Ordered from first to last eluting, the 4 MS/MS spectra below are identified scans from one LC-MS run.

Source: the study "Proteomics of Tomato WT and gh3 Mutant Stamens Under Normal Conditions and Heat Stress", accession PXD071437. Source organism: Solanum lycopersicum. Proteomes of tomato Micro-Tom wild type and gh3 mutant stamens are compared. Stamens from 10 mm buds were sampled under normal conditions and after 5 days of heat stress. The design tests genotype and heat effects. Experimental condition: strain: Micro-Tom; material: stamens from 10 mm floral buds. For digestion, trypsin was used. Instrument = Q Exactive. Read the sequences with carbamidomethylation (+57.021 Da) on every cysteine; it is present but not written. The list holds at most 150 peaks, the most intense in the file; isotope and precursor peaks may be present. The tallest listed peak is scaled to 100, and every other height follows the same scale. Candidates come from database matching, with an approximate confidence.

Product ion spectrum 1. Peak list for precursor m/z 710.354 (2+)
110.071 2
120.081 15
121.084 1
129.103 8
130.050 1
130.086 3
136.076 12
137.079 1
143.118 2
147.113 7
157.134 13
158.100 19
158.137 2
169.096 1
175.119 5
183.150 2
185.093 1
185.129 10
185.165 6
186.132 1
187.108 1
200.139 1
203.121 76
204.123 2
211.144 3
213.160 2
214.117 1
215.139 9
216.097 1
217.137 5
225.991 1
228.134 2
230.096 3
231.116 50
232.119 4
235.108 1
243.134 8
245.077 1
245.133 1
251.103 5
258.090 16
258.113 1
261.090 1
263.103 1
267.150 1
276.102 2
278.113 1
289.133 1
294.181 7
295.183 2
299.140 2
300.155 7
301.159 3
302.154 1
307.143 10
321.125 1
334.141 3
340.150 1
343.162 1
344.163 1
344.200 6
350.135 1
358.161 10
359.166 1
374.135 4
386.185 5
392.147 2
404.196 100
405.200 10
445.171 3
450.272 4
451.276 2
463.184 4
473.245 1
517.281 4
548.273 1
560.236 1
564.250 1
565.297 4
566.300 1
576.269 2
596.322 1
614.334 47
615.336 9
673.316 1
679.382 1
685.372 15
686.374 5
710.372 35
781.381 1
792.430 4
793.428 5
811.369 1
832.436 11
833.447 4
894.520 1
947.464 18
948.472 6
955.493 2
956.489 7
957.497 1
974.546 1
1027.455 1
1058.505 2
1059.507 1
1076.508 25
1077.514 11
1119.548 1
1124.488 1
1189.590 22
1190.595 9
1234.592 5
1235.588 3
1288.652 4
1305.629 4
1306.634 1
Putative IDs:
- MVIEDFAPLPCK [99%]
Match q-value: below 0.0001
Peaks accounted for: 120.081 Imm-F | 121.084 Imm-F 13C | 129.103 y1-H2O | 130.086 y1-NH3 | 147.113 y1 | 169.096 AP internal | 183.150 PL-CO internal | 185.165 VI-CO internal | 203.121 a2 | 204.123 a2 13C | 211.144 PL internal | 213.160 VI internal | 215.139 IE-CO internal | 230.096 PC-CO internal | 231.116 b2 | 232.119 b2 13C | 235.108 DF-CO internal | 243.134 IE internal | 245.077 ED internal | 258.090 PC internal | 263.103 DF internal | 289.133 y2-H2O | 307.143 y2 | 334.141 DFA internal | 340.150 IED-H2O internal | 344.200 b3 | 358.161 IED internal | 359.166 IED internal 13C | 374.135 EDF-H2O internal | 386.185 y3-H2O | 392.147 EDF internal | 404.196 y3 | 405.200 y3 13C | 463.184 EDFA internal | 473.245 b4 | 517.281 y4 | 614.334 y5 | 615.336 y5 13C | 685.372 y6 | 686.374 y6 13C | 832.436 y7 | 833.447 y7 13C | 947.464 y8 | 948.472 y8 13C | 1058.505 y9-H2O | 1059.507 y9-H2O 13C | 1076.508 y9 | 1077.514 y9 13C | 1189.590 y10 | 1190.595 y10 13C | 1288.652 y11

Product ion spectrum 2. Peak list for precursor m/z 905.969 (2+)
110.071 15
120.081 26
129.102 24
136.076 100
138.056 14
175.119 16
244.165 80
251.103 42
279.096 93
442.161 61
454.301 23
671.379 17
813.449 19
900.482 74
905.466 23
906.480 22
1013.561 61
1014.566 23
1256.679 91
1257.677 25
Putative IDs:
- DYYIGSVLSGGGSTPLPK [90%]
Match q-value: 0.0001
Peaks accounted for: 129.102 y1-H2O | 136.076 Imm-Y | 244.165 y2 | 251.103 a2 | 279.096 b2 | 442.161 b3 | 454.301 y4 | 813.449 y9 | 900.482 y10 | 1013.561 y11 | 1014.566 y11 13C | 1256.679 y14 | 1257.677 y14 13C

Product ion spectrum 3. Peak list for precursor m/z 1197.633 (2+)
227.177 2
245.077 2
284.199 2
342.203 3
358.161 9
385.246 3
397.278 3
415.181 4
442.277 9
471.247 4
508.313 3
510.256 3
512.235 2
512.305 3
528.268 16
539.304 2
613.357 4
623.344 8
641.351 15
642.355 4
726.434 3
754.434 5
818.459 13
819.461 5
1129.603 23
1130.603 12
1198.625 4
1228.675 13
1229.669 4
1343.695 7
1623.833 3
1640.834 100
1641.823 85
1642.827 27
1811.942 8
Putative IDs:
- LLDELGIPAEDVPVDQFTPLGR [85%]
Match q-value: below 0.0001
Peaks accounted for: 227.177 b2 | 245.077 DE internal | 284.199 LGI internal | 342.203 b3 | 358.161 LDE internal | 415.181 DELG internal | 442.277 y4 | 471.247 b4 | 512.235 PAEDV internal | 613.357 a6 | 623.344 b6-H2O | 641.351 b6 | 642.355 b6 13C | 754.434 b7 | 818.459 y7 | 819.461 y7 13C | 1129.603 y10 | 1130.603 y10 13C | 1228.675 y11 | 1229.669 y11 13C | 1343.695 y12 | 1640.834 y15

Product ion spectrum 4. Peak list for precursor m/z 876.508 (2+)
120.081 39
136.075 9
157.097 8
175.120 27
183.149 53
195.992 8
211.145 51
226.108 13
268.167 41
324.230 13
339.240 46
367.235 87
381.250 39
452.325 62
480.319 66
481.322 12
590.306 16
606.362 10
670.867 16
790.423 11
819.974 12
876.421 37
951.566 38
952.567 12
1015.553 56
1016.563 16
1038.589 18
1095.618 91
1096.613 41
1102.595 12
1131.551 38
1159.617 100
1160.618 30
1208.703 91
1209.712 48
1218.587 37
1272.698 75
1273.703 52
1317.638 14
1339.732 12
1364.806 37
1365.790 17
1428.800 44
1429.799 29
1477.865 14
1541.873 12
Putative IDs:
- LPLGVIGSPLEM(ox)ILQR [99%]
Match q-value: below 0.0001
Peaks accounted for: 157.097 GV internal | 175.120 y1 | 183.149 a2 | 211.145 b2 | 268.167 PLG internal | 324.230 b3 | 367.235 PLGV internal | 381.250 b4 | 452.325 a5 | 480.319 b5 | 481.322 b5 13C | 819.974 y15++ | 951.566 y8-CH4SO | 952.567 y8-CH4SO 13C | 1015.553 y8 | 1016.563 y8 13C | 1038.589 y9-CH4SO | 1095.618 y10-CH4SO | 1096.613 y10-CH4SO 13C | 1102.595 y9 | 1159.617 y10 | 1160.618 y10 13C | 1208.703 y11-CH4SO | 1209.712 y11-CH4SO 13C | 1272.698 y11 | 1273.703 y11 13C | 1428.800 y13 | 1429.799 y13 13C | 1541.873 y14